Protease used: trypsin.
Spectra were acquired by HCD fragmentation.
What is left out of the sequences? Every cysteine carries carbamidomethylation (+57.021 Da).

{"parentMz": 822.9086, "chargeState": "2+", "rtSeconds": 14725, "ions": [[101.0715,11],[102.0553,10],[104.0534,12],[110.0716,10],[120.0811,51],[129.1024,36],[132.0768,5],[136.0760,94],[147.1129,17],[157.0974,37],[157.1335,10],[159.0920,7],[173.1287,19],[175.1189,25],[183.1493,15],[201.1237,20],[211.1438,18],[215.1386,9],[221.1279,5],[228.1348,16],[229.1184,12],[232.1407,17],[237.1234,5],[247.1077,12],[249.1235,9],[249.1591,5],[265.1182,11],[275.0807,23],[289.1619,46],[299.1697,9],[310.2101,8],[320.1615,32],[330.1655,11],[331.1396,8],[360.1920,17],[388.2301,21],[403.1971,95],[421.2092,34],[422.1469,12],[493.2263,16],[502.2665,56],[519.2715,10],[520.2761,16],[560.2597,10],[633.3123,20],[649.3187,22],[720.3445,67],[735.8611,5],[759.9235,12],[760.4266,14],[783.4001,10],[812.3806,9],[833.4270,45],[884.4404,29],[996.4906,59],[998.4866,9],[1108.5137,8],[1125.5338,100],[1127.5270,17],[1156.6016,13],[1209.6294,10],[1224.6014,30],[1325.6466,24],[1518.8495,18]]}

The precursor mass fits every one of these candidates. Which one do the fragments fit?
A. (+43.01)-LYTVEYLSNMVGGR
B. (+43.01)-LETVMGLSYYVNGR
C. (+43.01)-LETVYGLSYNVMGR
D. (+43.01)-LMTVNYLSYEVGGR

A, that is, (+43.01)-LYTVEYLSNMVGGR.

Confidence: firm
Assignments: imm. E (102.0553), imm. M (104.0534), a1+ (129.1024), imm. Y (136.0760), b1+ (157.0974), TV-CO internal (173.1287), y1+ (175.1189), TV internal (201.1237), VE internal (229.1184), y2+ (232.1407), YT-CO internal (237.1234), YT-H2O internal (247.1077), YT internal (265.1182), y3+ (289.1619), b2+ (320.1615), TVE internal (330.1655), y4+ (388.2301), b3-H2O+ (403.1971), b3+ (421.2092), YTVE internal (493.2263), b4-H2O+ (502.2665), y5+ (519.2715), b4+ (520.2761), y6+ (633.3123), b5+ (649.3187), y7+ (720.3445), y13-H2O++ (735.8611), b6+ (812.3806), y8+ (833.4270), y9+ (996.4906), y10+ (1125.5338), y11+ (1224.6014), y12+ (1325.6466)